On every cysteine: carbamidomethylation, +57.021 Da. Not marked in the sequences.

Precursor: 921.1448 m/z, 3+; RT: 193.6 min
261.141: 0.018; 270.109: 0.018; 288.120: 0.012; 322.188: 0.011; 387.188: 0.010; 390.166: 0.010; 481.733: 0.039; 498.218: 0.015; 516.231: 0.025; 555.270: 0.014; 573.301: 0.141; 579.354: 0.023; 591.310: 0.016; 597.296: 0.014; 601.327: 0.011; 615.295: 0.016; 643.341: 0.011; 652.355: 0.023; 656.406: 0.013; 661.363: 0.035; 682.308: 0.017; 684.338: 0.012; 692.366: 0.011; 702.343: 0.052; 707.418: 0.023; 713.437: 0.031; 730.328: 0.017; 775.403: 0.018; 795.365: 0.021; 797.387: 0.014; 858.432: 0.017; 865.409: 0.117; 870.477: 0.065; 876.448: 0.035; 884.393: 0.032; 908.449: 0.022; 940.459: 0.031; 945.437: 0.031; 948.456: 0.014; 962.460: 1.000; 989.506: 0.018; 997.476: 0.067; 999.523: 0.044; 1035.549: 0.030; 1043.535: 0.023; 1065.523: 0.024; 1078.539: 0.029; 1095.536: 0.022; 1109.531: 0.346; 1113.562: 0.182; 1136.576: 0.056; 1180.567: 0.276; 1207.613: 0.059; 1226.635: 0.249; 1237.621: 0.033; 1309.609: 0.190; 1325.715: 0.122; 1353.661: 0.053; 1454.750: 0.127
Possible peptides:
1. FLGKPLGPPETTTLEAFPYEPEATR [probable]
Mods: none
Molecular formula: C128H193N29O39
Calculated mass: 2760.4010 Da
Precursor error: +4.2 ppm
Share of listed intensity explained: 57%
Backbone bonds with an ion: 8 of 24
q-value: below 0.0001
From protein: Cytoadherence-linked asexual protein (BN1205_013470, B6KQU6)
Protein positions: 337-361
Organism: Toxoplasma gondii
Observed mass: 2760.413 Da
Peak labels:
261.141: 0.018 (none); 270.109: 0.018 (none); 288.120: 0.012 (none); 322.188: 0.011 (none); 387.188: 0.010 (none); 390.166: 0.010 (internal PYE); 481.733: 0.039 (y8++); 498.218: 0.015 (none); 516.231: 0.025 (none); 555.270: 0.014 (y9++); 573.301: 0.141 (y5+); 579.354: 0.023 (none); 591.310: 0.016 (none); 597.296: 0.014 (none); 601.327: 0.011 (none); 615.295: 0.016 (none); 643.341: 0.011 (none); 652.355: 0.023 (none); 656.406: 0.013 (none); 661.363: 0.035 (b13-H2O++); 682.308: 0.017 (none); 684.338: 0.012 (y6-H2O+); 692.366: 0.011 (none); 702.343: 0.052 (y6+); 707.418: 0.023 (none); 713.437: 0.031 (b7+); 730.328: 0.017 (none); 775.403: 0.018 (none); 795.365: 0.021 (none); 797.387: 0.014 (none); 858.432: 0.017 (none); 865.409: 0.117 (y7+); 870.477: 0.065 (none); 876.448: 0.035 (none); 884.393: 0.032 (none); 908.449: 0.022 (none); 940.459: 0.031 (none); 945.437: 0.031 (y8-NH3+); 948.456: 0.014 (none); 962.460: 1.000 (y8+); 989.506: 0.018 (none); 997.476: 0.067 (none); 999.523: 0.044 (none); 1035.549: 0.030 (none); 1043.535: 0.023 (none); 1065.523: 0.024 (none); 1078.539: 0.029 (none); 1095.536: 0.022 (none); 1109.531: 0.346 (y9+); 1113.562: 0.182 (none); 1136.576: 0.056 (none); 1180.567: 0.276 (y10+); 1207.613: 0.059 (none); 1226.635: 0.249 (none); 1237.621: 0.033 (none); 1309.609: 0.190 (y11+); 1325.715: 0.122 (none); 1353.661: 0.053 (none); 1454.750: 0.127 (none)
Further peaks fit a co-eluting peptide: ASEVEVLNEYQFLTAK, charge 2, m/z 920.97; its peaks: 288.120 b3+; 387.188 b4+; 516.231 b5+; 579.354 y5+; 870.477 y7+; 999.523 y8+; 1113.562 y9+; 1325.715 y11+; 1454.750 y12+

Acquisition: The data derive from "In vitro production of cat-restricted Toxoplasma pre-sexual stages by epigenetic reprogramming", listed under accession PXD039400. The study covers Homo sapiens and Toxoplasma gondii RH. Conditions of this sample: strain: RH AP2XII-1 mAID / AP2XI-2 mAID; material: infected human foreskin fibroblast cells; genotype: AP2XII-1 and AP2XI-2 conditional double knockdown (auxin-inducible degron); treatment: indole-3-acetic acid (AP2 depletion); time: 48 h; medium: DMEM with 10% fetal bovine serum. For digestion, trypsin was used. MS/MS acquired on Q Exactive HF.